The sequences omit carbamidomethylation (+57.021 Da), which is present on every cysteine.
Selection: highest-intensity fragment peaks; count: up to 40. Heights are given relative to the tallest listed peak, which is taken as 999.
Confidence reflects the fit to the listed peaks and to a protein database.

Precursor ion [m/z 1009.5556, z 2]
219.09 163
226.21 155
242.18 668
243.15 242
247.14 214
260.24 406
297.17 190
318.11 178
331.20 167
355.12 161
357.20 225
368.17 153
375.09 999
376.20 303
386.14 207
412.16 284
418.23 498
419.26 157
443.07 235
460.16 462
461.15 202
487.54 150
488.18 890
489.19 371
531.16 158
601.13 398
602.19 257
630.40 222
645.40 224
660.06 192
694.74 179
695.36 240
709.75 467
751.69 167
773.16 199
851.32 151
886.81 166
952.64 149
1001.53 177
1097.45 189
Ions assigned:
y2 260.24
y3 331.20
y4 418.23
y6 630.40
y12^2+ 645.40
y13^2+ 709.75
b2 247.14
b3 318.11
b4 375.09
b5 488.18
b6 601.13
y2-H2O 242.18
b4-H2O 357.20
a2 219.09
a5 460.16
b4 M+1 376.20
y4 M+1 419.26
b5 M+1 489.19
Match: DMAGLLKPQAAYELVSALK
Confidence in the match: 0.99
Modified residues: none
Calculated mass: 2017.0918 Da
Protein: Pyruvate carboxylase (pyc, Q9KWU4)
Species: Bacillus subtilis
Precursor neutral mass: 2017.097 Da

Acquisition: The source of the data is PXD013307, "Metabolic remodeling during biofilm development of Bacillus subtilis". The sample material stems from Bacillus subtilis subsp. subtilis NCIB 3610 = ATCC 6051 = DSM 10. The proteins had been digested by trypsin. Method used for fragmentation: HCD. MS2 resolution: low (0.5 m/z tolerance).